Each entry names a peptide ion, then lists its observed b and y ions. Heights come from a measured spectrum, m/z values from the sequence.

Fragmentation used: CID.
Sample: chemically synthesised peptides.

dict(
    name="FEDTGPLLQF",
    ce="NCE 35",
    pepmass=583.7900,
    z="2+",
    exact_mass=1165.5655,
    peaks={166.0863: (19, "y1"), 277.1183: (24, "b2"), 294.1448: (33, "y2"), 392.1452: (29, "b3"), 407.2289: (67, "y3"), 493.1929: (38, "b4"), 520.3130: (14, "y4"), 550.2144: (19, "b5"), 617.3657: (14, "y5"), 647.2672: (10, "b6"), 674.3872: (29, "y6"), 760.3512: (81, "b7"), 775.4349: (19, "y7"), 873.4352: (52, "b8"), 890.4618: (10, "y8"), 1001.4938: (100, "b9"), 1019.5044: (10, "y9")}
)

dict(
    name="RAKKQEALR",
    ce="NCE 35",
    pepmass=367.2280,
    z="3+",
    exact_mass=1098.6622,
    peaks={175.1190: (29, "y1"), 228.1455: (7, "b2"), 242.6714: (50, "b4(2+)"), 288.2030: (18, "y2"), 306.7007: (29, "b5(2+)"), 308.6743: (7, "y5(2+)"), 356.2405: (100, "b3"), 359.2401: (50, "y3"), 372.7218: (7, "y6(2+)"), 406.7405: (7, "b7(2+)"), 436.7693: (39, "y7(2+)"), 463.2825: (21, "b8(2+)"), 472.2878: (14, "y8(2+)"), 484.3354: (36, "b4"), 488.2827: (64, "y4"), 616.3413: (25, "y5")}
)

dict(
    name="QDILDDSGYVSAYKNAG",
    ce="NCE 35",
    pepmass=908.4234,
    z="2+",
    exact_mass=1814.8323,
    peaks={357.1768: (9, "b3"), 389.2143: (20, "y4"), 470.2609: (5, "b4"), 552.2776: (25, "y5"), 558.7697: (2, "y11(2+)"), 585.2878: (5, "b5"), 623.3148: (16, "y6"), 700.3148: (16, "b6"), 710.3468: (100, "y7"), 730.3386: (2, "y14(2+)"), 778.3674: (6, "b14(2+)"), 786.8807: (3, "y15(2+)"), 787.3469: (16, "b7"), 809.4152: (45, "y8"), 835.3889: (33, "b15(2+)"), 844.3683: (16, "b8"), 870.9074: (84, "b16(2+)"), 972.4785: (9, "y9"), 1007.4316: (12, "b9"), 1029.5000: (14, "y10"), 1106.5000: (39, "b10"), 1116.5320: (23, "y11"), 1193.5321: (8, "b11"), 1231.5590: (25, "y12"), 1264.5692: (8, "b12"), 1346.5859: (20, "y13"), 1427.6326: (14, "b13"), 1459.6699: (19, "y14"), 1555.7275: (8, "b14"), 1572.7540: (3, "y15")}
)

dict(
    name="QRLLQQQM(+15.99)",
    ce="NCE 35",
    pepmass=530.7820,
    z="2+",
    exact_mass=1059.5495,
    peaks={166.0532: (67, "y1"), 294.1118: (17, "y2"), 422.1704: (17, "y3"), 448.2591: (42, "b7(2+)"), 639.3937: (17, "b5"), 767.4523: (17, "b6"), 895.5108: (100, "b7")}
)

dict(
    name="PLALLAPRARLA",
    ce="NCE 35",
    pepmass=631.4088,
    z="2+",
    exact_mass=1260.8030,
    peaks={211.1441: (15, "b2"), 282.1812: (39, "b3"), 342.2192: (4, "y6(2+)"), 359.2401: (7, "y3"), 377.7378: (6, "y7(2+)"), 395.2653: (25, "b4"), 430.2773: (12, "y4"), 434.2798: (3, "y8(2+)"), 490.8218: (6, "y9(2+)"), 508.3493: (18, "b5"), 526.3404: (17, "y10(2+)"), 530.3429: (71, "b10(2+)"), 579.3865: (15, "b6"), 582.8824: (11, "y11(2+)"), 586.3784: (100, "y5"), 683.4311: (19, "y6"), 754.4683: (17, "y7"), 832.5403: (15, "b8"), 867.5523: (12, "y8"), 903.5775: (17, "b9"), 980.6364: (4, "y9"), 1051.6735: (6, "y10"), 1059.6786: (1, "b10"), 1164.7576: (3, "y11")}
)

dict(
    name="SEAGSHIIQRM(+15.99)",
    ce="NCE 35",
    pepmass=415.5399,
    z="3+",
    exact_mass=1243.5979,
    peaks={217.0819: (11, "b2"), 288.1190: (1, "b3"), 479.2504: (11, "y8(2+)"), 514.7689: (100, "y9(2+)"), 563.2970: (1, "y4"), 579.2902: (2, "y10(2+)")}
)

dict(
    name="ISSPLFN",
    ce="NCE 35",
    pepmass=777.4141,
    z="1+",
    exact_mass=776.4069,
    peaks={280.1292: (14, "y2"), 385.2082: (3, "b4"), 490.2660: (100, "y4"), 498.2922: (10, "b5"), 577.2980: (37, "y5"), 645.3607: (47, "b6"), 664.3301: (4, "y6")}
)

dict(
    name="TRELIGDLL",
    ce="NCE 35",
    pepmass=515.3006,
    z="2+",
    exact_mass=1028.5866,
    peaks={245.1860: (12, "y2"), 258.1561: (4, "b2"), 360.2129: (3, "y3"), 387.1987: (2, "b3"), 393.2112: (11, "b7(2+)"), 417.2344: (14, "y4"), 449.7533: (100, "b8(2+)"), 500.2827: (13, "b4"), 530.3184: (8, "y5"), 613.3668: (44, "b5"), 670.3882: (5, "b6"), 772.4451: (4, "y7"), 785.4152: (35, "b7"), 898.4993: (35, "b8")}
)